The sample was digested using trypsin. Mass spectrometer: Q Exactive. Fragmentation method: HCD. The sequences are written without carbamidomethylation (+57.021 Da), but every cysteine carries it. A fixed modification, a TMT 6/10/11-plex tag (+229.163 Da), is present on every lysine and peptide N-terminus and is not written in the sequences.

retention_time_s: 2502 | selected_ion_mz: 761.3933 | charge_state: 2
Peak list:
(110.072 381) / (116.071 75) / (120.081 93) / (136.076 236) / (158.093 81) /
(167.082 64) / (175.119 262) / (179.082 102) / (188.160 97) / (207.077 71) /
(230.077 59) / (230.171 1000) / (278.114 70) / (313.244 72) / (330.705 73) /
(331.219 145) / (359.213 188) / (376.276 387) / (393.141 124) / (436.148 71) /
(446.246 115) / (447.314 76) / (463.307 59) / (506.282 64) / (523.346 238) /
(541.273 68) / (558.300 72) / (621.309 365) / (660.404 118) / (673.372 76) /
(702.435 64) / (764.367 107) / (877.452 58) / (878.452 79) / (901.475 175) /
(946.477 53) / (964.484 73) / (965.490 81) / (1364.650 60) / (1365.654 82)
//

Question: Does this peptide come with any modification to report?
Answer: Yes. The peptide carries the following: methylation on E4.

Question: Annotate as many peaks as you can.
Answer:
mz,ion
175.119,y1
558.300,y5
901.475,y8
359.213,b1
506.282,b2
621.309,b3
764.367,b4
877.452,b5
964.484,b6
158.093,y1-NH3
541.273,y5-NH3
946.477,b6-H2O
331.219,a1
120.081,Imm-F
230.171,intact tag
965.490,b6 M+1

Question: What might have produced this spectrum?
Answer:
- EFDE[+14.0157]LSPSAQR (confidence 0.90)

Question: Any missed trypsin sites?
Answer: None present.

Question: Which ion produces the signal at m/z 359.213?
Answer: The signal at m/z 359.213 corresponds to b1, namely the first residue (E), charge 1+.

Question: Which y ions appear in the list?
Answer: y1, y5 and y8.